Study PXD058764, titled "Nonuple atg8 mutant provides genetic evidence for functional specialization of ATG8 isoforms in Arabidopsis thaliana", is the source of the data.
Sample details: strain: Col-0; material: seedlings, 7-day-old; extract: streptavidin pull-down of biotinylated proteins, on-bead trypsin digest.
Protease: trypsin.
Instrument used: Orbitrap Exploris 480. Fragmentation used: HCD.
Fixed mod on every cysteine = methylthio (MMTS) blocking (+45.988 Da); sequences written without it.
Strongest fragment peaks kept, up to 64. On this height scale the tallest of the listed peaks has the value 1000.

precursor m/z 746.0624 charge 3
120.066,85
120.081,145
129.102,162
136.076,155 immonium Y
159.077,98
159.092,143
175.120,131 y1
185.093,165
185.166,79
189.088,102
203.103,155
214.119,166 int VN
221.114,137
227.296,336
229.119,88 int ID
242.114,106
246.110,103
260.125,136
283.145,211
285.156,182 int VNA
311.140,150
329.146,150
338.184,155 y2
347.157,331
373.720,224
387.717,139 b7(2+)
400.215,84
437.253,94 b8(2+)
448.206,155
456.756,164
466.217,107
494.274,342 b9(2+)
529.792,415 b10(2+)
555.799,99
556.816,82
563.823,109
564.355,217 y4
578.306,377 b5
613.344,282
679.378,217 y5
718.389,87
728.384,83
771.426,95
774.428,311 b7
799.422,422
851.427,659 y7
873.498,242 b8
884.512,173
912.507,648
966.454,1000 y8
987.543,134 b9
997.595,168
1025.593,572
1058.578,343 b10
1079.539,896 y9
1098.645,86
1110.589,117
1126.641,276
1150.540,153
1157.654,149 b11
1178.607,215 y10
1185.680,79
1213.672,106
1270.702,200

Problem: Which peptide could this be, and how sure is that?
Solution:
  ALQHQPVVNAVIDGDDIIYR	high, 99%

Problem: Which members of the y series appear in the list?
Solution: y1, y2, y4, y5, y7, y8, y9 and y10.